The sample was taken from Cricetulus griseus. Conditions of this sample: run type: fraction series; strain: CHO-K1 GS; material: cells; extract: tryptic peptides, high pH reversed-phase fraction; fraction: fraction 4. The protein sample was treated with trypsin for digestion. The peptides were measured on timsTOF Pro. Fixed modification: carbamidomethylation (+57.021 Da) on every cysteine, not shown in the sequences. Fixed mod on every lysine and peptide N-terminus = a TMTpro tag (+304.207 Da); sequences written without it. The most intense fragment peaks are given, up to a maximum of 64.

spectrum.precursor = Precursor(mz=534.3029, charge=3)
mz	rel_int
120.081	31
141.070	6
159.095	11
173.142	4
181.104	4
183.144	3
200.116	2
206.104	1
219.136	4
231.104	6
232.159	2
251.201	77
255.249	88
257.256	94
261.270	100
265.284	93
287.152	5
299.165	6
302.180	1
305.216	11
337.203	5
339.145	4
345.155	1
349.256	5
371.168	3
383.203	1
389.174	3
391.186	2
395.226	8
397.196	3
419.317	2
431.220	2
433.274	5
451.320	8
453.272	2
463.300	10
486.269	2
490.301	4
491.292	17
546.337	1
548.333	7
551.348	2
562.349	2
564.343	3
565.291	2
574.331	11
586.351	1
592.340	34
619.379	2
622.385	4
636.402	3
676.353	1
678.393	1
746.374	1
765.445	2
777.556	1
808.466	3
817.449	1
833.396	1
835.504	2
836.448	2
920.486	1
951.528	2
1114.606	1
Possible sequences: {"WTPFEGQK": "98%"}
PTMs: only the fixed ones
Formula: C63[13C]14H115N13[15N]4O19
Calculated mass: 1599.8906 Da
Precursor error: -2.3 ppm
Intensity explained: 19%
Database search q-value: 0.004
Residues whose order the peaks leave open: P3-F4, G6-Q7
Ion assignments: b2 at 592.340 | imm(F) at 120.081 | b1 at 491.292 | intact tag at 305.216 | b2-H2O at 574.331 | a1 at 463.300 | y1 at 451.320 | y3 at 636.402 | a4 at 808.466 | a2 at 564.343 | y4 at 765.445 | y2-NH3 at 562.349 | b4 at 836.448 | y3-NH3 at 619.379